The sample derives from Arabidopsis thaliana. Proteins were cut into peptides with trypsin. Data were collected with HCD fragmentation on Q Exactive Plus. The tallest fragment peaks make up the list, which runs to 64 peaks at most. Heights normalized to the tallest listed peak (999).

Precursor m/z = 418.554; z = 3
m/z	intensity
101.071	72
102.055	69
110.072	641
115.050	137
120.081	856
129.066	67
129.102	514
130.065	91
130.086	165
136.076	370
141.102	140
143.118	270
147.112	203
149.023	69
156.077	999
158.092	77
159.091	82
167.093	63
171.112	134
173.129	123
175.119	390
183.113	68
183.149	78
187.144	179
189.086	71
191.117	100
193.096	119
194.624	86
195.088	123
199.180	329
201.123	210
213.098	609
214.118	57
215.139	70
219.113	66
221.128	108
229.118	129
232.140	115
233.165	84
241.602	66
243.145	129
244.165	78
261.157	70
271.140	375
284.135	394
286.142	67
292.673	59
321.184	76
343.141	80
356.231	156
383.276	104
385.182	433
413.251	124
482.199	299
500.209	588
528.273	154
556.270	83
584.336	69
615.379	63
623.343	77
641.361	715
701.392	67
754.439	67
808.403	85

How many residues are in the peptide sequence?
11 residues long.

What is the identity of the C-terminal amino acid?
Histidine [H].

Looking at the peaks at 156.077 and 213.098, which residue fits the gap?
Gap 57.021: glycine (G), residue mass 57.021.

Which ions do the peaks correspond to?
156.08: y1 +H, 213.10: y2 +G, 284.14: y3 +A, 385.18: y4 +T, 193.10: y4 2+, 500.21: y5 +D, 356.23: b2 +LK[+114.0429], 413.25: b3 +G, 641.36: b5 +LD, 321.18: b5 2+, 754.44: b6 +I, 195.09: y2-H2O, 482.20: y5-H2O, 241.60: y5-H2O 2+, 623.34: b5-H2O, 101.07: int AG-CO, 129.07: int AG, 143.12: int GL-CO, 171.11: int GL, 201.12: int LD-CO, 229.12: int LD, 528.27: int K[+114.0429]GLD, 110.07: immonium H

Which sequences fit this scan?
LK[+114.0429]GLDIDTAGH, near certain, 99%

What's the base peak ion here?
Ion y1 is the peak at m/z 156.077: the last residue (H), charge 1+.

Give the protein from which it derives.
ATPase 1, plasma membrane-type (AHA1, P20649), residues 935 to 945 (not unique: other genes encoding it, 2).